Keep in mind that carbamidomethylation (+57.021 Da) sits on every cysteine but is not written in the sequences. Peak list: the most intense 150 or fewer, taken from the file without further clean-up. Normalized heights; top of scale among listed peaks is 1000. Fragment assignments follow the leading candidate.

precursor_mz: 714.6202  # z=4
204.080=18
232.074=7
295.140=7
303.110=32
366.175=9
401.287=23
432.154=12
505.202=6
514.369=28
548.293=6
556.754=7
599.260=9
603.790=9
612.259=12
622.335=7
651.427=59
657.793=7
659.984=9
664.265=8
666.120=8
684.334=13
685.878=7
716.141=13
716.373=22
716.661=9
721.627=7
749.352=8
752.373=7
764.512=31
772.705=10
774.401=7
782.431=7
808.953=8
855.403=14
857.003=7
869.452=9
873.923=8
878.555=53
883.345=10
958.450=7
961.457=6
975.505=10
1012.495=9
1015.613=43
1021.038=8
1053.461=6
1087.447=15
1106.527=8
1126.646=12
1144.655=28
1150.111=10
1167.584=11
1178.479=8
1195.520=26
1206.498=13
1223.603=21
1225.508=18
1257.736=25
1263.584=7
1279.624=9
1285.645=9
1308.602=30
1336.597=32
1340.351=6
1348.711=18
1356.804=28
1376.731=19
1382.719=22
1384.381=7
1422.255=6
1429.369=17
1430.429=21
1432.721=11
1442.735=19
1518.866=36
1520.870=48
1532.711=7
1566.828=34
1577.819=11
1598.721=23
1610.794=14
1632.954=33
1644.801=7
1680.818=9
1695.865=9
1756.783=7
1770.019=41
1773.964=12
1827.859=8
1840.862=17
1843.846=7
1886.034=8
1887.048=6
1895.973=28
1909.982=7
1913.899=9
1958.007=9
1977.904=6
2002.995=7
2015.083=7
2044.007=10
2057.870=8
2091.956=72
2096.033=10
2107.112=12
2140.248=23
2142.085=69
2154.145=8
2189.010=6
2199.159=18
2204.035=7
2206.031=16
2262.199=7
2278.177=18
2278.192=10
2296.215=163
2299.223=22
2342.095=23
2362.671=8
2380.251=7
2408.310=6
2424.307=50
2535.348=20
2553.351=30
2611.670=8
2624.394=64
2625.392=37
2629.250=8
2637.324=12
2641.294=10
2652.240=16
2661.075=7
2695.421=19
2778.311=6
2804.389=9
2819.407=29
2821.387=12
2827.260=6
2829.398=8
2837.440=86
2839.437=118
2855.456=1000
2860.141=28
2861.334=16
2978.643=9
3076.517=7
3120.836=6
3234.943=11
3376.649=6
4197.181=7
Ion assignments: y3 401.287 | y4 514.369 | y5 651.427 | y6 764.512 | y7 878.555 | y8 1015.613 | y9 1144.655 | y10 1257.736 | y11 1356.804 | y13 1632.954 | y14 1770.019 | y18 2199.159 | y19 2296.215 | y20 2424.307 | y21 2553.351 | y22 2624.394 | y23 2695.421 | b2 232.074 | b3 303.110 | b4 432.154 | b11^2 612.259 | b12 1336.597 | b14 1598.721 | b16 1840.862 | b17 1977.904 | b18 2091.956 | b20 2342.095 | y9-H2O 1126.646 | y19-H2O 2278.192 | y21-H2O 2535.348 | a2 204.080 | a12 1308.602 | prec 2855.456 | internal DHL 366.175 | internal PGQEDH 664.265 | y22 iso1 2625.392
Likeliest peptide: CAAEKPGQEDHLYVLEHNLHLLIR (confident)
Chemical formula: C126H199N37O37S; Precursor mass error: -1.1 ppm; Share of listed intensity explained: 58%; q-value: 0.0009; Measured neutral mass: 2854.452 Da; Order not shown by the fragments: G7-D10, L22-R24

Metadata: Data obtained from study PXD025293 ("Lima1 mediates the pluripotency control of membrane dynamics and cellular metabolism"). Species sampled: Mus musculus. Conditions of this sample: treatment: proximity-dependent biotinylation of Lima1 interactors; extract: anti-biotin antibody enrichment of biotinylated peptides. The sample was digested using trypsin. Spectrometer: timsTOF Pro. Fragments with a clear isotope pattern were recalculated as singly charged ions.